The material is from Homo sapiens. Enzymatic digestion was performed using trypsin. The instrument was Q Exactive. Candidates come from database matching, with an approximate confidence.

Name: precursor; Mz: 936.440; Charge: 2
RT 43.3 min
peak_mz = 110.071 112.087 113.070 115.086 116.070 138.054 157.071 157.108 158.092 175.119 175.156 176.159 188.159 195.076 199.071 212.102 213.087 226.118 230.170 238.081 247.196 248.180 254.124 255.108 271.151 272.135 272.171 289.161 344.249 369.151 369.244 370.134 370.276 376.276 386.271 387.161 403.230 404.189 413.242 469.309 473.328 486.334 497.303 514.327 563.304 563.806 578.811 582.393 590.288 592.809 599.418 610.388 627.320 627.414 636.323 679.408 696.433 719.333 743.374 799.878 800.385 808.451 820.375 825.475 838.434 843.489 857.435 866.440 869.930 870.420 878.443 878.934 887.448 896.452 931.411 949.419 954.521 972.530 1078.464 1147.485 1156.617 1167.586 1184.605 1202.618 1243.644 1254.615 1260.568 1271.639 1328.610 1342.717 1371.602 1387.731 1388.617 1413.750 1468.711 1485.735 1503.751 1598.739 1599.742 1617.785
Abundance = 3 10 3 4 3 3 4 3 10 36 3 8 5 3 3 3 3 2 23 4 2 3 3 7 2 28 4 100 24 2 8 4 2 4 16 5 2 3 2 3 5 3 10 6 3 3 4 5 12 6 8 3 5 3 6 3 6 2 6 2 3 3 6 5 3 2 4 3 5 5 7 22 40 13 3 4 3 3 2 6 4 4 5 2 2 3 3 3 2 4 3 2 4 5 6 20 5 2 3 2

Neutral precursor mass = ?
It is 1870.865 Da, since (m/z − 1.00728) × 2 gives that value.

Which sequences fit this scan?
[TMT6plex]-RQIS[Phospho]EETESVDNR [0.99]

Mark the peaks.
289.161 is y2, 887.448 is parent-H3PO4^2+, 175.119 is y1, 272.135 is y2-NH3, 230.170 is whole tag, 1485.735 is b11-H3PO4, 386.271 is b1, 590.288 is y5, 158.092 is y1-NH3, 112.087 is Imm-R-NH3, 497.303 is b2-NH3, 599.418 is a3, 743.374 is b11-H3PO4^2+, 696.433 is b4-H3PO4, 514.327 is b2, 592.809 is b8-H3PO4^2+, 636.323 is b9-H3PO4^2+, 1147.485 is y10-H3PO4, 820.375 is y7, 825.475 is b5-H3PO4, 387.161 is y3-NH3, 1184.605 is b8-H3PO4, 1388.617 is y12-H3PO4, 949.419 is y8, 610.388 is b3-NH3, 627.414 is b3, 157.108 is y1-H2O, 1260.568 is y11-H3PO4, 954.521 is b6-H3PO4, 486.334 is a2, 404.189 is y3, 931.411 is y8-H2O, 1271.639 is b9-H3PO4, 1078.464 is y9, 719.333 is y6, 271.151 is y2-H2O

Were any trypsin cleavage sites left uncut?
1, on the C-terminal side of R1.